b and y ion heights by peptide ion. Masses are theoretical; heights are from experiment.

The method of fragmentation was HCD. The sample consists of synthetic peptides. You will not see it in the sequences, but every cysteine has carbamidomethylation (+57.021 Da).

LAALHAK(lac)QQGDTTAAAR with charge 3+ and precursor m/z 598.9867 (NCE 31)
175.119 89 y1
185.128 74 b2
245.143 3 y5^2
246.156 8 y2
256.166 13 b3
295.666 2 y6^2
317.193 25 y3
353.180 6 y7^2
388.230 63 y4
389.235 20 b7^2
453.264 35 b8^2
489.278 62 y5
506.309 13 b5
517.293 4 b9^2
577.346 10 b6
603.317 12 b11^2
645.326 1 y12^2
705.353 57 y7
713.855 11 y13^2
762.374 100 y8
770.397 3 y14^2
775.402 9 b15^2
777.462 55 b7
805.916 29 y15^2
841.434 44 y16^2
890.433 49 y9
905.520 46 b8
1018.491 11 y10
1033.579 6 b9
1205.627 2 b11
1218.607 13 y11
1289.644 12 y12

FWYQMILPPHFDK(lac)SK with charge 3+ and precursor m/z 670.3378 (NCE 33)
147.113 4 y1
234.145 3 y2
334.155 43 b2
417.211 17 y6^2
434.261 8 y3
465.738 16 y7^2
497.218 6 b3
514.264 60 y8^2
549.288 6 y4
570.806 5 y9^2
625.277 2 b4
627.348 1 y10^2
692.868 2 y11^2
696.356 15 y5
756.317 4 b5
833.415 24 y6
869.401 2 b6
930.468 32 y7
931.469 14 y14^2
1027.521 100 y8
1140.605 18 y9
1253.689 7 y10
1384.729 6 y11

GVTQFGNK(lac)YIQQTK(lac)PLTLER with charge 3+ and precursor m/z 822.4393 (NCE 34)
157.097 6 b2
175.119 17 y1
258.145 5 b3
304.162 5 y2
364.719 6 y6^2
386.203 2 b4
417.246 6 y3
464.777 3 y7^2
518.293 12 y4
533.272 3 b5
631.377 6 y5
704.336 2 b7
728.430 100 y6
904.452 6 b8
928.546 19 y7
1029.594 31 y8
1067.516 4 b9
1157.652 18 y9
1180.600 2 b10
1285.711 12 y10
1308.658 1 b11
1398.795 5 y11
1561.858 2 y12

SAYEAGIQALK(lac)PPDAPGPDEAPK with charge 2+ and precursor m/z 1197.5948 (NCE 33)
244.166 5 y2
579.241 7 b6
656.325 5 y6
692.325 4 b7
810.399 37 y8
881.436 22 y9
996.463 5 y10
1093.516 11 y11
1190.569 100 y12
1390.685 9 y13

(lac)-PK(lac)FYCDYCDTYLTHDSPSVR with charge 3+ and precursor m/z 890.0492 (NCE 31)
170.081 9 b1
175.119 29 y1
274.187 1 y2
361.219 1 y3
370.197 100 b2
399.199 5 y7^2
420.683 1 b5^2
449.723 1 y8^2
458.272 10 y4
517.266 11 b3
545.304 19 y5
587.796 4 y10^2
638.320 3 y11^2
660.331 8 y6
680.329 1 b4
695.833 1 y12^2
797.390 9 y7
840.360 1 b5
898.438 15 y8
1011.522 6 y9
1174.585 6 y10
1197.980 1 b18^2
1275.633 3 y11
1390.660 15 y12

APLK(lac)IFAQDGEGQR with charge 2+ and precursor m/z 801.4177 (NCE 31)
169.097 34 b2
175.119 47 y1
282.181 10 b3
303.178 11 y2
360.199 41 y3
407.247 1 b7^2
482.297 59 b4
489.242 1 y4
546.263 37 y5
560.773 1 y10^2
595.381 21 b5
661.290 10 y6
714.362 4 b13^2
742.450 10 b6
765.899 5 y13^2
789.349 16 y7
813.487 1 b7
860.386 54 y8
1007.454 100 y9
1056.572 5 b9
1120.538 58 y10
1320.654 32 y11
1433.738 21 y12

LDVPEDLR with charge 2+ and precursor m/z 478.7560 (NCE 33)
175.119 11 y1
229.118 39 b2
288.203 62 y2
315.166 28 y5^2
328.187 1 b3
364.701 1 y6^2
403.230 9 y3
532.273 11 y4
554.282 1 b5
629.325 100 y5
728.394 18 y6
843.421 15 y7

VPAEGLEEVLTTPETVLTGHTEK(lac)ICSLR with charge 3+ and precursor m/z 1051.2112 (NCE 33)
175.119 26 y1
197.128 53 b2
268.166 27 b3
288.203 6 y2
375.235 16 y3
397.208 44 b4
454.230 20 b5
567.314 29 b6
636.822 24 y10^2
696.356 31 b7
825.399 100 b8
924.467 58 b9
977.508 4 y7
1037.539 31 b20^2
1037.551 31 b10
1078.556 19 y8
1138.599 7 b11
1239.647 6 b12
1272.636 65 y10
1378.213 4 y24^2
1389.199 4 b25^2
1489.257 3 b27^2

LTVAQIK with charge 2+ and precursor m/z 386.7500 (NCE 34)
147.113 61 y1
215.139 3 b2
260.197 35 y2
314.207 39 b3
385.245 87 b4
388.255 30 y3
459.293 100 y4
513.303 2 b5

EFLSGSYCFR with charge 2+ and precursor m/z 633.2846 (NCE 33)
175.119 10 y1
277.118 25 b2
322.187 5 y2
390.202 2 b3
482.218 10 y3
495.229 1 y8^2
645.281 12 y4
732.313 13 y5
789.335 51 y6
876.367 100 y7
989.451 41 y8
1136.519 1 y9